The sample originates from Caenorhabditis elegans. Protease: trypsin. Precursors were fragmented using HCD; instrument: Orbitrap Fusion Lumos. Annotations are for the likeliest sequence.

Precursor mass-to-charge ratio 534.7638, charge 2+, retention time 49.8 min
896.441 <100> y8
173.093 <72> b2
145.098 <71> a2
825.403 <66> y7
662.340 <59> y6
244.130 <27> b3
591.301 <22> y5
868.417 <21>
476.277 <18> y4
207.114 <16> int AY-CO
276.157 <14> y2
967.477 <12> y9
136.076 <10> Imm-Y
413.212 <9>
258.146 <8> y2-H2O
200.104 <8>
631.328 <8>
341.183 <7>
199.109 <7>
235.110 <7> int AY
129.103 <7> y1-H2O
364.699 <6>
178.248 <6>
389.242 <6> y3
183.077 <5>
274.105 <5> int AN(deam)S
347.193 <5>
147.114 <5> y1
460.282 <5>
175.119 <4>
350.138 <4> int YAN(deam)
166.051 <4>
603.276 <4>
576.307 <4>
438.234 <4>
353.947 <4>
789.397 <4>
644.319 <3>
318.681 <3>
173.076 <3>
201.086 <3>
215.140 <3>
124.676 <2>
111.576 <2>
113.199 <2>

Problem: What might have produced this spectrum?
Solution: TAAYAN(deam)SIEK (secure)

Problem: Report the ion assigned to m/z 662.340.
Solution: What appears at m/z 662.340 is y6, namely the last 6 residues (ANSIEK), charge 1+.

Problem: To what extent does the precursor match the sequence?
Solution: Theoretical m/z 534.7640; mass error -0.4 ppm.

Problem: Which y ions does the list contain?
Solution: y1, y2, y3, y4, y5, y6, y7, y8 and y9.